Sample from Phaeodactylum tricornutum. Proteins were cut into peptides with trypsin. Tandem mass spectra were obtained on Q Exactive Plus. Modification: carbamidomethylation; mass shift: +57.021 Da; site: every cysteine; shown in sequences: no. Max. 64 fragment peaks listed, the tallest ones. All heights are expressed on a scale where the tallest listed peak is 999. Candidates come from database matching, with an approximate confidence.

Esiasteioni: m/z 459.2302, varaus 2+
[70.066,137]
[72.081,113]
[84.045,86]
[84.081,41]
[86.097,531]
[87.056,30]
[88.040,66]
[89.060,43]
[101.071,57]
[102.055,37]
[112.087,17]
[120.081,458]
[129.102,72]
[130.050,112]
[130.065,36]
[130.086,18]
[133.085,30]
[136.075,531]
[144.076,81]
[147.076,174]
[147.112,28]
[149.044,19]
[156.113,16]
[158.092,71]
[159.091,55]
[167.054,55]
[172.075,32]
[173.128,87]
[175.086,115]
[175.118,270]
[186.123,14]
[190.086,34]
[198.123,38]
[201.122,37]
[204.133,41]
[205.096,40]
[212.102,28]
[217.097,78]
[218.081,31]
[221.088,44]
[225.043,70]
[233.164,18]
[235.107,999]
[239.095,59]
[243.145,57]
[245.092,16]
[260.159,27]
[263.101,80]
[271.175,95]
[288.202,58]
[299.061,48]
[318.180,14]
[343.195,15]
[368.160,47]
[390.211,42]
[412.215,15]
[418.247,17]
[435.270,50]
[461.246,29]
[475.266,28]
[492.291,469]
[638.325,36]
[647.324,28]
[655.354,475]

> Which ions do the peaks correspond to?
| m/z | ion |
|---|---|
| 175.12 | y1 +R |
| 288.20 | y2 +L |
| 435.27 | y3 +F |
| 492.29 | y4 +G |
| 655.35 | y5 +Y |
| 263.10 | b2 +DF |
| 158.09 | y1-NH3 |
| 271.18 | y2-NH3 |
| 418.25 | y3-NH3 |
| 475.27 | y4-NH3 |
| 638.33 | y5-NH3 |
| 245.09 | b2-H2O |
| 88.04 | a1 |
| 235.11 | a2 |
| 205.10 | GF internal |
| 318.18 | GFL internal |
| 368.16 | FYG internal |
| 86.10 | imm(L/I) |
| 112.09 | imm(R-NH3) |
| 120.08 | imm(F) |
| 136.08 | imm(Y) |

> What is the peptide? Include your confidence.
DFYGFLR, probability 0.99

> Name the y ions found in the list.
y1, y2, y3, y4 and y5.